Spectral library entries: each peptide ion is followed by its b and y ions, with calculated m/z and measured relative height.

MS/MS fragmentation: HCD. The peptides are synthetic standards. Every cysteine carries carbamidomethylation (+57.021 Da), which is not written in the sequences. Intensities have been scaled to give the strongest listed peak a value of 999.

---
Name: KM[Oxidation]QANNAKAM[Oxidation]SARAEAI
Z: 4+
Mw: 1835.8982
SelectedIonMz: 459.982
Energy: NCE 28
mz: [132.102,202.602,203.139,238.120,276.138,295.142,352.163,387.682,403.190,404.196,451.729,454.898,475.233,478.903,487.248,502.582,521.263,532.282,545.596,559.320,560.766,567.800,569.275,570.275,589.276,604.282,624.822,630.357,681.843,703.319,717.389,774.356,817.891,864.424,902.451,935.461]
i: [291,4,49,6,22,13,32,19,4,46,4,4,32,18,30,16,4,36,781,24,12,64,999,73,19,8,67,5,17,19,9,26,55,4,4,13]
annotation: ["y1","b3²⁺","y2","b4²⁺","b2","b5²⁺","b6²⁺","b7²⁺","b11³⁺","b3","b8²⁺","y13³⁺","b4","b13³⁺","b9²⁺","b14³⁺","y15³⁺","y10²⁺","b15³⁺","y5","b10²⁺","y11²⁺","b16³⁺","y16³⁺","b5","b11²⁺","y12²⁺","y6","y13²⁺","b6","y7","b7","b15²⁺","y8","b8","y9"]

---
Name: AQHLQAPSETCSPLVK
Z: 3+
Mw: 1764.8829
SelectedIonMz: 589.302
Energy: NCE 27
mz: [147.113,200.103,246.181,289.656,325.174,337.162,352.194,359.265,373.701,402.718,417.217,450.246,456.318,481.738,532.262,543.350,559.282,578.305,594.800,612.277,649.342,655.793,658.829,703.381,715.371,746.394,760.862,783.901,804.428,810.396,833.426,933.471,962.469,1020.503,1063.517,1117.556,1310.579]
i: [184,55,77,47,81,137,93,17,172,213,76,196,213,143,115,326,747,362,132,12,999,13,11,539,18,20,17,29,596,20,85,192,133,245,40,91,9]
annotation: ["y1","b2","y2","b5²⁺","b6²⁺","b3","y6²⁺","y3","b7²⁺","y7²⁺","b8²⁺","b4","y4","b9²⁺","b10²⁺","y5","y10²⁺","b5","y11²⁺","b11²⁺","b6","b12²⁺","y12²⁺","y6","y13²⁺","b7","b14²⁺","y14²⁺","y7","b15²⁺","b8","y8","b9","y9","b10","y10","b12"]

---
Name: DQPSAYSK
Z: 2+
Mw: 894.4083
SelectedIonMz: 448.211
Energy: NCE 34
mz: [147.113,234.145,244.093,326.669,397.208,468.245,555.277,652.330]
i: [273,315,317,137,236,190,251,999]
annotation: ["y1","y2","b2","y6²⁺","y3","y4","y5","y6"]

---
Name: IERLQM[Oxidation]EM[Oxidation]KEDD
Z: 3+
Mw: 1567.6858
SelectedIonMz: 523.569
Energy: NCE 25
mz: [134.045,200.121,243.134,249.072,256.663,320.692,327.126,378.114,391.647,394.210,399.235,458.731,465.165,506.209,512.319,529.194,532.249,585.736,596.297,640.378,653.245,660.818,663.787,718.331,728.308,782.287,787.413,916.456,929.323]
i: [115,7,88,83,9,116,5,6,14,109,44,60,64,81,45,22,30,17,17,132,119,142,395,350,999,121,19,13,89]
annotation: ["y1","b3²⁺","b2","y2","b4²⁺","b5²⁺","y5²⁺","y3","y6²⁺","b6²⁺","b3","b7²⁺","y7²⁺","y4","b4","y8²⁺","b8²⁺","y9²⁺","b9²⁺","b5","y5","b10²⁺","y10²⁺","b11²⁺","y11²⁺","y6","b6","b7","y7"]

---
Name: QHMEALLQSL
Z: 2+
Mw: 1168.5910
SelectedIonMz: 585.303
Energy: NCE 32
mz: [110.071,132.102,219.134,266.125,299.126,347.193,355.668,397.165,412.210,460.277,519.755,526.208,597.245,710.329,823.413,951.472,1038.504]
i: [40,315,615,108,7,68,31,88,52,12,8,73,365,999,401,88,11]
annotation: ["imm(H)","y1","y2","b2","b5²⁺","y3","b6²⁺","b3","b7²⁺","y4","b9²⁺","b4","b5","b6","b7","b8","b9"]

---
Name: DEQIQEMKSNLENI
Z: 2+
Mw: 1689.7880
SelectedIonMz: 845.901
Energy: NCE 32
mz: [132.102,245.077,246.145,373.135,375.187,486.219,602.269,614.278,743.321,817.441,948.482,1077.525,1089.488,1203.531,1205.583,1318.667]
i: [121,723,289,999,60,228,55,102,158,202,113,152,60,75,149,64]
annotation: ["y1","b2","y2","b3","y3","b4","b10²⁺","b5","b6","y7","y8","y9","b9","b10","y10","y11"]

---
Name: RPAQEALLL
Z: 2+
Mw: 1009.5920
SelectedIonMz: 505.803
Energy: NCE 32
mz: [132.102,227.132,245.186,254.161,291.653,325.198,327.172,383.714,440.256,453.257,582.299,653.337,766.421,879.505]
i: [123,5,184,24,51,6,147,63,26,22,144,450,999,233]
annotation: ["y1","b4²⁺","y2","b2","b5²⁺","b3","b6²⁺","b7²⁺","b8²⁺","b4","b5","b6","b7","b8"]

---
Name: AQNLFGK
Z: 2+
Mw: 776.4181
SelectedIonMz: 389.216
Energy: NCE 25
mz: [147.113,200.103,204.134,314.146,351.203,353.698,427.230,464.287,574.298,578.330,706.388]
i: [70,431,315,85,368,67,26,138,5,999,74]
annotation: ["y1","b2","y2","b3","y3","y6²⁺","b4","y4","b5","y5","y6"]

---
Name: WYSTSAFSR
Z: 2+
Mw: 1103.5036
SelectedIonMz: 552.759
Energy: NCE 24
mz: [175.119,262.151,350.150,378.188,409.219,437.182,459.719,480.257,538.230,567.289,625.262,668.336,696.299,755.368,918.432]
i: [14,38,198,3,88,39,3,76,2,103,2,149,2,999,208]
annotation: ["y1","y2","b2","y7²⁺","y3","b3","y8²⁺","y4","b4","y5","b5","y6","b6","y7","y8"]